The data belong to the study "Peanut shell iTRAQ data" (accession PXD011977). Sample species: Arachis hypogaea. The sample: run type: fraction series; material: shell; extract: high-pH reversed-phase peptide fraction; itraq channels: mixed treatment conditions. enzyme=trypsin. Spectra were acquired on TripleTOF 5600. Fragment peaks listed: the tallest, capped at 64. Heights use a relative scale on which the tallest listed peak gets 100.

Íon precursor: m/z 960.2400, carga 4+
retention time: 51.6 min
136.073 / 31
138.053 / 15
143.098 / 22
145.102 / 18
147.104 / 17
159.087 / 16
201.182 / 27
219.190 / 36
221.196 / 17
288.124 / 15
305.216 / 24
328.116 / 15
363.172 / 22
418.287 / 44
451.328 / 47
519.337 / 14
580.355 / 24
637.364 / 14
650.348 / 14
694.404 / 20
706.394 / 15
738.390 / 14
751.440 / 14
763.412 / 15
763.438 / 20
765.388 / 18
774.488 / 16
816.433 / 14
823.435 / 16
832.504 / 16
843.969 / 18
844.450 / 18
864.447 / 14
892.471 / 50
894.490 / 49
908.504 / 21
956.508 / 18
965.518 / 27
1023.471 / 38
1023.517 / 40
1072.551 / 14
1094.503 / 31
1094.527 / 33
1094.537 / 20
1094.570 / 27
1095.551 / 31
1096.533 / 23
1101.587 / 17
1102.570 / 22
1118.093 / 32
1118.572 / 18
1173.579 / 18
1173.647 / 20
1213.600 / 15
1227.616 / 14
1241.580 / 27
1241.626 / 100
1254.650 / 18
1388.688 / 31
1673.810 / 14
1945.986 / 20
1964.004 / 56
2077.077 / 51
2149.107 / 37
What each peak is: [(580.355, "y2 +EK(itraq8)"), (694.404, "y3 +N"), (823.435, "y4 +E"), (894.490, "y5 +A"), (965.518, "y6 +A"), (1102.570, "y7 +H"), (1964.004, "y15"), (2077.077, "y16 +L"), (519.337, "b2 +(itraq8)-LT"), (763.412, "b4 +ED"), (892.471, "b5 +E"), (1023.517, "b6 +M"), (1094.537, "b7 +A"), (1241.580, "b8 +F"), (1388.688, "b9 +F"), (1945.986, "y15-H2O"), (1173.579, "y19-NH3++"), (1213.600, "a8"), (136.073, "immonium Y")]
Rank 1: (itraq8)-LTEDEMAFFSQSALNYSNLAQAHAAENEK(itraq8), 99%
Formula: C153[13C]14H257N43[15N]2O56S
Error: +13.9 ppm
Backbone bonds with an ion: 15 of 28
Protein: Uncharacterized protein (Ahy_B05g079303, A0A444Z9J1)
Order not fixed by the main ion series: L1-T2, E3-D4, S10-A13, N15-A22, E28-K29